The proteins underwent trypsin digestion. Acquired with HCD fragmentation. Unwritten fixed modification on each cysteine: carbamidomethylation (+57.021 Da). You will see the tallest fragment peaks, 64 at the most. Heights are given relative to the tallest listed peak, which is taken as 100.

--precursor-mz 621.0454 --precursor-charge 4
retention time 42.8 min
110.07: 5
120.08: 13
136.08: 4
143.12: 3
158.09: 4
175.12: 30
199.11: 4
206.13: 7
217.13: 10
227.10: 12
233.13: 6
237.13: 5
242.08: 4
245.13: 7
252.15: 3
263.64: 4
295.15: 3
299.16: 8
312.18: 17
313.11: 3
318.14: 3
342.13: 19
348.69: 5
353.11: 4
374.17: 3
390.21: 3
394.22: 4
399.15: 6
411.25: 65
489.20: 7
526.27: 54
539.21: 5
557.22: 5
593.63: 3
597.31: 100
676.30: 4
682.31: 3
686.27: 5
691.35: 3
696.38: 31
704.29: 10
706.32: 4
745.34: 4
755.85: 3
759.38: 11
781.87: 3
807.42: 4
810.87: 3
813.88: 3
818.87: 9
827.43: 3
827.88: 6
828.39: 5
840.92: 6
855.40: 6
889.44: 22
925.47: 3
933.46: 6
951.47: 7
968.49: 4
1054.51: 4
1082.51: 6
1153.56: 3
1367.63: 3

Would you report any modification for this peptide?
None to report.

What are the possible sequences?
FPEDGSAPYGARYVGSMVADVHR
P(correct): 0.99

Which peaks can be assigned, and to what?
110.07 → Imm-H
120.08 → Imm-F
136.08 → Imm-Y
158.09 → y1-NH3
175.12 → y1
199.11 → int. PE-CO
206.13 → y3^2
217.13 → a2
227.10 → int. PE
237.13 → int. VH
245.13 → b2
263.64 → y4^2
295.15 → y2-NH3
299.16 → y5^2
312.18 → y2
318.14 → int. PYG
342.13 → int. PED
348.69 → y6^2
374.17 → b3
394.22 → y3-NH3
399.15 → int. PEDG
411.25 → y3
489.20 → b4
526.27 → y4
557.22 → int. PEDGSA
597.31 → y5
676.30 → a7
696.38 → y6
704.29 → b7
706.32 → b13^2
755.85 → b14^2
759.38 → y14^2
818.87 → b16-H2O^2
827.88 → b16^2
840.92 → y15^2
889.44 → y16^2

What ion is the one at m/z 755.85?
mz=755.85; ion=b14^2; description=the first 14 residues (FPEDGSAPYGARYV), charge 2+

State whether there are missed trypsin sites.
1, located after R12.